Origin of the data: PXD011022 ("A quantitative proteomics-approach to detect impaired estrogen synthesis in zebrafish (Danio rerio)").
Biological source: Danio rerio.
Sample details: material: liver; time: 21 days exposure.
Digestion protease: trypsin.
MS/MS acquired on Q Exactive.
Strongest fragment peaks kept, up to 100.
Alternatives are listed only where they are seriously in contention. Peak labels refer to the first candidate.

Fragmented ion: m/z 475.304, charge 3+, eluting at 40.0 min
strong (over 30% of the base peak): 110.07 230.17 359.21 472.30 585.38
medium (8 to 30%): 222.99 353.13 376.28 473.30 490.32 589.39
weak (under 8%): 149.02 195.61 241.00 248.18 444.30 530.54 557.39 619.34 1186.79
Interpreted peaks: {"376.28": "y(1)", "490.32": "y(2)", "589.39": "y(3)", "359.21": "b(1)", "472.30": "b(2)", "585.38": "b(3)", "473.30": "y(2)-NH3", "444.30": "a(2)", "557.39": "a(3)", "110.07": "immonium H", "230.17": "cleaved tag"}
First choice: [+229.1629]-ELLHIVNK[+229.1629]
Posterior probability: 99%
Formula: C60[13C]8H116N14[15N]2O16; Calculated mass: 1422.8964 Da; Matched intensity: 83%; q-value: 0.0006; Organism: Danio rerio; Order taken from the database: H4-I5